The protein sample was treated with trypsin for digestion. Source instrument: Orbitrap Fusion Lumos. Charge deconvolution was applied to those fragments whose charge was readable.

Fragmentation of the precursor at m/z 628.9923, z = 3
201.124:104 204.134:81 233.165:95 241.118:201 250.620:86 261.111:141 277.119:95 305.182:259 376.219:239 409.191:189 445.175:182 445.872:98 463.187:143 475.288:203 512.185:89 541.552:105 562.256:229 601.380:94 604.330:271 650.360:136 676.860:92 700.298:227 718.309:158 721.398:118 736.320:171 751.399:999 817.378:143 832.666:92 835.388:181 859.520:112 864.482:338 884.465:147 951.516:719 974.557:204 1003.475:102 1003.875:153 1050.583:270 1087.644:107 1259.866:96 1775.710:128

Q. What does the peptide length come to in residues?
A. It has 18 residues.

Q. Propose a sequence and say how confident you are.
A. M(+15.99)DSLVSSVVSLFEVATGK, probability 99%

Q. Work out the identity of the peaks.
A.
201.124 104 internal SL
204.134 81 y2
233.165 95 unknown
241.118 201 unknown
250.620 86 unknown
261.111 141 unknown
277.119 95 internal FE
305.182 259 y3
376.219 239 y4
409.191 189 unknown
445.175 182 b4-H2O
445.872 98 unknown
463.187 143 b4
475.288 203 y5
512.185 89 unknown
541.552 105 unknown
562.256 229 b5
601.380 94 unknown
604.330 271 y6
650.360 136 unknown
676.860 92 unknown
700.298 227 unknown
718.309 158 b7-H2O
721.398 118 unknown
736.320 171 b7
751.399 999 y7
817.378 143 b8-H2O
832.666 92 unknown
835.388 181 b8
859.520 112 unknown
864.482 338 y8
884.465 147 unknown
951.516 719 y9
974.557 204 unknown
1003.475 102 b10-H2O
1003.875 153 unknown
1050.583 270 y10
1087.644 107 unknown
1259.866 96 unknown
1775.710 128 unknown

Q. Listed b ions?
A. b4, b5, b7 and b8.

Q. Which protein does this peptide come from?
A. Glutamine-dependent NAD(+) synthetase (QNS1, P38795), residues 452 to 469.

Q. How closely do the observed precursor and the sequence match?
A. The calculated value is m/z 628.9923, and the resulting error is 0.0 ppm.